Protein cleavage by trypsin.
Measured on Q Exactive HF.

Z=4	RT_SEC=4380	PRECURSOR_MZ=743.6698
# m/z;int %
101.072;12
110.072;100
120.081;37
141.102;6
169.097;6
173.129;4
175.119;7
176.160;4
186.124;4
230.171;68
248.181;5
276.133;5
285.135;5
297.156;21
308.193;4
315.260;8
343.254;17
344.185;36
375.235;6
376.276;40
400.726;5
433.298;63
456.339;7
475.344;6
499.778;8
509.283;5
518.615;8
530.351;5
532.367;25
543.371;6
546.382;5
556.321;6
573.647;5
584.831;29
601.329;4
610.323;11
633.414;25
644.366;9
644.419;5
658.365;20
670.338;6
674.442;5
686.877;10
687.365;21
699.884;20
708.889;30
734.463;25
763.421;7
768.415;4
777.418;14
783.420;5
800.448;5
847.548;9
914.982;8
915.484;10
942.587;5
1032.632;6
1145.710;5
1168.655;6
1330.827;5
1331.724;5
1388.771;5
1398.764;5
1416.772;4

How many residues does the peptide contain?
The peptide is 23 residues long.

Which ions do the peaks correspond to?
376.28 y1 | 433.30 y2 | 532.37 y3 | 633.41 y4 | 734.46 y5 | 847.55 y6 | 687.37 b4 | 344.19 b4^2 | 800.45 b5 | 400.73 b5^2 | 499.78 b7^2 | 556.32 b8^2 | 1168.66 b9 | 584.83 b9^2 | 658.37 b10^2 | 1416.77 b11 | 708.89 b11^2 | 777.42 b12^2 | 518.62 b12^3 | 914.98 b14^2 | 610.32 b14^3 | 670.34 b4-NH3 | 783.42 b5-NH3 | 1398.76 b11-H2O | 699.88 b11-H2O^2 | 768.42 b12-H2O^2 | 1388.77 a11 | 141.10 internal PA-CO | 169.10 internal PA | 276.13 internal FQ | 285.14 internal HF | 297.16 internal QPA | 101.07 immonium Q | 110.07 immonium H | 120.08 immonium F | 230.17 intact tag | 915.48 b14^2 M+1

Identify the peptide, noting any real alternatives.
* (+229.16)-DRADLPTLGFTHFQPAQLTTVGK(+229.16)	99%

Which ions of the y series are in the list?
y1, y2, y3, y4, y5 and y6.

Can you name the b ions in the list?
b4, b5, b7, b8, b9, b10, b11, b12 and b14.